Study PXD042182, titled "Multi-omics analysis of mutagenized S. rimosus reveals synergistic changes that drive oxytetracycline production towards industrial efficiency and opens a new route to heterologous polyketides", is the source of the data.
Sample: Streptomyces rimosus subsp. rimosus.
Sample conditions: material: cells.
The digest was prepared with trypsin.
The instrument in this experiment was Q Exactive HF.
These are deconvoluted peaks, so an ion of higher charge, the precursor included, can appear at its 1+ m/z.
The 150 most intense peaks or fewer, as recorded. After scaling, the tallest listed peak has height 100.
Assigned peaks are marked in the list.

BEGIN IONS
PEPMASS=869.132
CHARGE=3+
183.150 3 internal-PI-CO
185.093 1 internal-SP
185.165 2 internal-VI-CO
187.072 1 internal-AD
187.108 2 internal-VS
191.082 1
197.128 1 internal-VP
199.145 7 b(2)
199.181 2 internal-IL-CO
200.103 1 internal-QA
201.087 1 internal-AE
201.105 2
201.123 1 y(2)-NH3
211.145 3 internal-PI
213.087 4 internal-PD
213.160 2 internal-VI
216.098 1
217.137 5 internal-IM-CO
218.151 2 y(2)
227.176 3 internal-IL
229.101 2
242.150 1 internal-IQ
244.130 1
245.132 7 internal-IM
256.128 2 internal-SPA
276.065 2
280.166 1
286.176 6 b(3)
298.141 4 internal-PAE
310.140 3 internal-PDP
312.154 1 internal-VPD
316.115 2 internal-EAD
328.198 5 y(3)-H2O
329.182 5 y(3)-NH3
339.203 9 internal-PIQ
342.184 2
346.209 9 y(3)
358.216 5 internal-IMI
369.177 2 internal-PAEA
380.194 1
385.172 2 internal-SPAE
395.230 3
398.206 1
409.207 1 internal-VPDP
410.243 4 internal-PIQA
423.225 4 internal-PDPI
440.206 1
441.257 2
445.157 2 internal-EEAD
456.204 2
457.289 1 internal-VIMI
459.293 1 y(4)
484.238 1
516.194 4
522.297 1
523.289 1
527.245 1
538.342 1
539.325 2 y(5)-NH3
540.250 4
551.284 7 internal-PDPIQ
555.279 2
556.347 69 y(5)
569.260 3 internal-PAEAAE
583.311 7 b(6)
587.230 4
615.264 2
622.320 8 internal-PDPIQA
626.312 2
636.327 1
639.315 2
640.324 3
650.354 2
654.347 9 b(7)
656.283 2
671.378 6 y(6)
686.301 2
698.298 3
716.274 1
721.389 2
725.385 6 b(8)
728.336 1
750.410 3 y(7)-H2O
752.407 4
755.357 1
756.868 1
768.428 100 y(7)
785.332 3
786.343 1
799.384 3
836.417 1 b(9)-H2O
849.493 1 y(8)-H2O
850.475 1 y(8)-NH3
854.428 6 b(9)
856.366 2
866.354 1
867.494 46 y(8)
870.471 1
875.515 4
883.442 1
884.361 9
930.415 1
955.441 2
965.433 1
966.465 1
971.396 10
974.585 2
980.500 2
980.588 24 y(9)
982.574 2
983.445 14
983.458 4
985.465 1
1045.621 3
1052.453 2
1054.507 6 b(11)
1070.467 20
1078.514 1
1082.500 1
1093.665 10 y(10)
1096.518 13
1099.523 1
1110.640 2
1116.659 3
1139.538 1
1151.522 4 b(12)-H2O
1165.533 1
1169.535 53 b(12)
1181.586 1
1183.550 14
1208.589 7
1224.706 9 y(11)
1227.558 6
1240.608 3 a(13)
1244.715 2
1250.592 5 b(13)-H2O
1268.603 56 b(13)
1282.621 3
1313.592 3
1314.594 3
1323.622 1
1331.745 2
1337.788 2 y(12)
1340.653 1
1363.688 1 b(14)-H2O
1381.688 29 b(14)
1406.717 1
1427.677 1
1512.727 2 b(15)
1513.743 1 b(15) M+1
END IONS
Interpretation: VVSPAEAAEEADVIMILVPDPIQAK - 0.99
Cleavages seen: 19 of 24 | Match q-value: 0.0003 | Source protein: Ketol-acid reductoisomerase (NADP(+)) (ilvC, A0ABY3YYL1) | Organism: Streptomyces rimosus | Neutral mass: 2604.374 Da | Order taken from the database: P4-E6, E10-A11, A24-K25